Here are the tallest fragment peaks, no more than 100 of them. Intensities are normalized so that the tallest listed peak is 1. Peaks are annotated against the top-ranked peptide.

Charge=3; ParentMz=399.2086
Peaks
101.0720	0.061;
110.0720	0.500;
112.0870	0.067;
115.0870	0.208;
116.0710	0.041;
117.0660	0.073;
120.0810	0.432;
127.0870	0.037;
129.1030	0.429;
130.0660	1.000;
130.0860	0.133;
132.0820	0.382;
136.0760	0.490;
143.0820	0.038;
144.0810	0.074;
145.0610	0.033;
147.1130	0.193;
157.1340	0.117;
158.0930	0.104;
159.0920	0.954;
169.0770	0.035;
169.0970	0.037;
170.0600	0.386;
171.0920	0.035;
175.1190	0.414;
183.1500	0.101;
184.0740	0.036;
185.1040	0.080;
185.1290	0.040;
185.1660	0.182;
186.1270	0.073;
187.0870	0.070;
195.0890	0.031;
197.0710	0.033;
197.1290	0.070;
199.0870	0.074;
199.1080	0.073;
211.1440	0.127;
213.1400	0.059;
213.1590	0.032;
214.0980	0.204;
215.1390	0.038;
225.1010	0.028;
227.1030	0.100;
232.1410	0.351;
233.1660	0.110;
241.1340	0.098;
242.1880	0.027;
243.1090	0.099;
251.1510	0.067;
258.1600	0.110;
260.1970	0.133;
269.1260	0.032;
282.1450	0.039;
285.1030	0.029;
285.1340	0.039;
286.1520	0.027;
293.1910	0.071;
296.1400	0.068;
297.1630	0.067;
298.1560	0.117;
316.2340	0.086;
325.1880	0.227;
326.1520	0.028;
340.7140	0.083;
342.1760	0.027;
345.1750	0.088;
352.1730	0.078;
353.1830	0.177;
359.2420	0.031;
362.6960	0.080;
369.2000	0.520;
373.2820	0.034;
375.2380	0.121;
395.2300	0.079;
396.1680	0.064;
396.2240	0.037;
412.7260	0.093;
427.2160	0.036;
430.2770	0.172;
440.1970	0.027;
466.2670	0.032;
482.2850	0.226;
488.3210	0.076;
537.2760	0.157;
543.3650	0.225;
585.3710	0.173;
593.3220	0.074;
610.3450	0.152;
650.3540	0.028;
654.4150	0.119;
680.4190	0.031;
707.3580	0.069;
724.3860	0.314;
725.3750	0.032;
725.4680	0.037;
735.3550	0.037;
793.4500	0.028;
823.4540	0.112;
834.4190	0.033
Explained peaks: 159.09 -> immonium W, 369.20 -> y3+, 110.07 -> immonium H, 175.12 -> y1+, 232.14 -> y2+, 724.39 -> y6+, 482.29 -> y4+, 610.35 -> y5+, 823.45 -> y7+, 158.09 -> y1-NH3+, 345.18 -> a2+, 185.10 -> y3++, 362.70 -> y6++, 352.17 -> y3-NH3+, 593.32 -> y5-NH3+, 707.36 -> y6-NH3+, 112.09 -> immonium R-NH3, 297.16 -> y5-NH3++, 101.07 -> immonium Q, 342.18 -> int. VNQ
Proposed sequence: WWVNQLHGR, 99%
Elemental formula: C56H78N18O12
Calculated monoisotopic mass: 1194.6047 Da
Mass error: -0.6 ppm
Intensity explained: 33%
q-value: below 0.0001
Source protein: RNA-binding protein (NCU04273, Q1K795)

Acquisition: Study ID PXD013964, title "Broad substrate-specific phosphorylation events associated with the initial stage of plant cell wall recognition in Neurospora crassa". The origin of the sample is Neurospora crassa. Sample conditions: strain: FGSC 2489; genotype: wild type; medium: Vogel's salts, pre-grown on 2% sucrose; treatment: cellobiose; dose: 0.5%; time: 2 minute. Digestion of the proteins employed trypsin. Acquisition instrument: Q Exactive.